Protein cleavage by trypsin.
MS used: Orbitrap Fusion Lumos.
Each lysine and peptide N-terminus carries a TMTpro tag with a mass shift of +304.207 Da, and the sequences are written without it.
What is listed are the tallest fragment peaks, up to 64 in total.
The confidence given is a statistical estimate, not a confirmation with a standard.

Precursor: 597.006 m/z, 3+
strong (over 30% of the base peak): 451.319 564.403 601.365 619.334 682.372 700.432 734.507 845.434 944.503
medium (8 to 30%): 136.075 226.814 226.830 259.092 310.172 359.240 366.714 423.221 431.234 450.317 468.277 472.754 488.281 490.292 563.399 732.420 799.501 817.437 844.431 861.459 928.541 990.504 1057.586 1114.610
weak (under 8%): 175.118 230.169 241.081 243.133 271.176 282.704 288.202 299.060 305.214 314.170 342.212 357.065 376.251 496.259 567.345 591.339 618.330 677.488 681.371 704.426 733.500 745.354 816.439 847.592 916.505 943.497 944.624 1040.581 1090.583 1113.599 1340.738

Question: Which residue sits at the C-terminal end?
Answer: Arginine (R).

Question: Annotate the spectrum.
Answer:
mz,ion
175.118,y1
288.202,y2
359.240,y3
488.281,y4
601.365,y5
700.432,y6
799.501,y7
928.541,y8
1057.586,y9
376.251,b1
490.292,b2
619.334,b3
732.420,b4
861.459,b5
990.504,b6
271.176,y2-NH3
342.212,y3-NH3
844.431,b5-NH3
704.426,a4
314.170,internal LEA
305.214,cleaved tag

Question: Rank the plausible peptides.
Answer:
* ANELEEVVLEAIR - 99%

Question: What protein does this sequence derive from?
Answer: Outer membrane efflux protein (tolC, Q6MP65), residues 181 to 193.

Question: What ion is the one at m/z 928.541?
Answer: mz=928.541; ion=y8; description=the last 8 residues (EVVLEAIR), charge 1+